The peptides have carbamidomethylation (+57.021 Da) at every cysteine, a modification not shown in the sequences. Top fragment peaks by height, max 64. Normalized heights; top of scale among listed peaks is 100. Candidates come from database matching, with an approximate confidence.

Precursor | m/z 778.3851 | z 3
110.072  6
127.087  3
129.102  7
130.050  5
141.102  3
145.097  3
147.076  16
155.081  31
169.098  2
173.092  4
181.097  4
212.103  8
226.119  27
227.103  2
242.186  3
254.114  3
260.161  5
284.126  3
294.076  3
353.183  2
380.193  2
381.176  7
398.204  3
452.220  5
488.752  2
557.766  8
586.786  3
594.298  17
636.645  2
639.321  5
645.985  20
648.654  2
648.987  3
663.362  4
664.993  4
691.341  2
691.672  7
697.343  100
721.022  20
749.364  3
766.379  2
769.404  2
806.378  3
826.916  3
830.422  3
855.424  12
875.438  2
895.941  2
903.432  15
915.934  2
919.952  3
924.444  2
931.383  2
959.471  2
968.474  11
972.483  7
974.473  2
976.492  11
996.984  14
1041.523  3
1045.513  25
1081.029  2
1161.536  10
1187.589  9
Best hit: ATAPGPEGGGTLHPNPTDKTSSIQ
Conf.: 99%
Chemical formula: C98H157N29O37; Calculated monoisotopic mass: 2332.1295 Da; Mass error: +1.7 ppm; Explained intensity: 71%; Bonds covered: 12 of 23; From protein: Breast cancer anti-estrogen resistance protein 1 (BCAR1, P56945); Residues: 610-633; Taxon: Homo sapiens; Observed mass: 2332.133 Da; Order not fixed by the main ion series: A1-T2, G9-H13, P14-N15, P16-D18, K19-S22
Peak assignments:
147.076  y1
260.161  y2
663.362  y6
976.492  y9
488.752  y9++
1187.589  y11
594.298  y11++
826.916  y16++
855.424  y17++
919.952  y18++
968.474  y19++
996.984  y20++
1045.513  y21++
697.343  y21+++
1081.029  y22++
721.022  y22+++
173.092  b2
398.204  b5
130.050  y1-NH3
959.471  y9-NH3
155.081  b2-H2O
226.119  b3-H2O
380.193  b5-H2O
145.097  a2
141.102  internal AP-CO
169.098  internal AP
212.103  internal PN
227.103  internal PE
284.126  internal GPE
381.176  internal PGPE
110.072  immonium H

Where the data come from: This one is from Homo sapiens. Recorded for this sample: strain: HUVEC; material: endothelial cell lysate immunoprecipitate; treatment: VEGF; time: 60 min; method: nanoLC-MS/MS Q Exactive, label-free DDA. Peptides were fragmented with HCD.